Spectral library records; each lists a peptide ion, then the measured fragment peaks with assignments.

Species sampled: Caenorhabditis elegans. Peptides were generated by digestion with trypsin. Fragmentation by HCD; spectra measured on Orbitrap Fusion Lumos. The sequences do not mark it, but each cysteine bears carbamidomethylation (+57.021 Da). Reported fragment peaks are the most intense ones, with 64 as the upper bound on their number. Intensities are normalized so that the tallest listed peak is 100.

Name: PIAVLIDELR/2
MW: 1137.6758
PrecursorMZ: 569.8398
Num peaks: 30
142.800 10
143.673 9
173.128 15
178.241 26
182.692 12
183.149 79 a2
201.124 28
211.145 30 b2
215.139 31 int. EL-CO
243.134 17 int. EL
276.114 16
282.181 27 b3
288.206 20 y2
298.141 36
304.072 18
314.171 16
316.151 39
327.100 29
328.227 18
381.254 16 b4
397.208 16
404.605 15
417.248 16 y3
429.236 18
457.265 19
629.569 16
645.361 16 y5
758.444 35 y6
857.514 35 y7
928.549 100 y8
Conf.: strong

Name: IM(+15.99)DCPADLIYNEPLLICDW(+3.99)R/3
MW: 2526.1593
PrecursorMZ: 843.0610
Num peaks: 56
120.081 6
128.584 3
136.076 20 imm(Y)
175.120 10 y1
178.238 7
180.102 11
183.150 19 int. PL-CO
196.799 4
199.182 6 int. LI-CO
211.145 14 int. PL
225.196 13
226.083 9 int. NE-H2O
227.176 7 int. LI
227.316 4
231.116 5
244.094 13 int. NE
261.128 8 b2
278.115 19 int. YN
284.126 14 int. PAD
324.229 11 int. PLL
332.160 5
365.195 43 y2
390.131 8
397.209 11 int. PADL
401.841 5
407.163 5
410.153 9
466.702 11
480.224 5 y3
536.186 16 b4
537.196 7
538.785 9 y8++
559.188 5
640.254 37 y4
726.815 5
753.338 43 y5
755.323 8
779.387 12
819.304 33 b7
821.298 11
866.423 31 y6
868.400 6
914.378 9 b8-H2O
916.446 5
932.388 31 b8
979.510 12 y7
981.477 10 b9-CH4SO
1045.480 14 b9
1046.470 10
1059.540 8 y8-NH3
1076.562 100 y8
1205.603 10 y9
1319.650 21 y10
1320.649 23 y10 iso1
1482.723 16 y11
1483.706 23
Conf.: strong

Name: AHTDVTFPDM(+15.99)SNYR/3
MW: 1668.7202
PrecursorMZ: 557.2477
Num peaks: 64
110.072 6 imm(H)
120.081 64 imm(F)
129.103 5
136.076 6 imm(Y)
147.113 5
175.120 7 y1
178.243 5
181.109 4 a2
185.092 11 int. PD-CO
192.077 7
209.104 31 b2
213.087 21 int. PD
221.129 4
290.149 6
298.178 7
310.152 13 b3
338.182 5 y2
354.142 4 int. HTD
360.123 6 int. PDM(+15.99)
408.688 7
411.262 7
417.692 31 y7-CH4SO++
425.179 19 b4
440.686 10 y7-H2O++
441.182 7 y7-NH3++
449.692 100 y7++
452.228 9 y3
453.217 4
478.242 6
496.253 10 a5
506.238 5 b5-H2O
508.217 5
523.225 6 y8++
523.735 7
524.249 28 b5
536.251 4
539.260 29 y4
589.276 12
597.303 6 a6
607.287 79 b6-H2O
622.296 35 y5-CH4SO
625.297 41 b6
655.283 12
656.301 6
673.295 5
686.296 26 y5
719.320 8
723.382 7
726.366 7
736.345 8
737.326 46 y6-CH4SO
744.367 8 a7
754.354 34 b7-H2O
772.365 15 b7
798.448 4
801.321 48 y6
816.373 7
834.376 77 y7-CH4SO
880.374 6 y7-H2O
898.374 68 y7
902.524 5
951.413 6
981.461 7
1017.508 5
Conf.: very strong

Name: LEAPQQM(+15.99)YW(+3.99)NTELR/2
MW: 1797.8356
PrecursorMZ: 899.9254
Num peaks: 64
175.120 31 y1
198.125 20
215.140 36 a2
226.120 76
243.136 61 b2
288.205 43 y2
314.173 16 b3
354.180 34 int. PQQ
383.195 12
384.198 15
387.137 13
416.290 10
417.248 12 y3
417.294 11
418.296 14
483.269 18
484.270 20
501.216 11 int. PQQM(+15.99)
518.298 24 y4
539.287 11 b5
540.289 30
541.292 38
622.289 11
632.340 40 y5
640.361 17
653.817 10
654.314 15
685.815 17 y10-H2O++
686.324 20
693.828 13
694.331 24
703.339 16
711.350 21 y11-CH4SO++
711.851 30 y11-CH4SO++ iso1
720.363 10
721.370 12
725.830 19
726.329 26
734.838 23 y11-NH3++
735.336 24 y11-NH3++ iso1
743.348 75 y11++
743.850 100 y11++ iso1
747.370 14
778.865 11 y12++
779.368 24
805.388 21 y6-NH3
822.416 54 y6
985.478 75 y7
1068.514 64 y8-CH4SO
1132.516 36 y8
1179.552 22
1196.574 69 y9-CH4SO
1198.557 10
1243.550 13 y9-NH3
1260.573 45 y9
1261.577 46 y9 iso1
1307.615 13
1324.636 20 y10-CH4SO
1325.635 21 y10-CH4SO iso1
1388.632 15 y10
1421.689 38 y11-CH4SO
1485.685 17 y11
1486.690 19 y11 iso1
1492.718 11 y12-CH4SO
Conf.: strong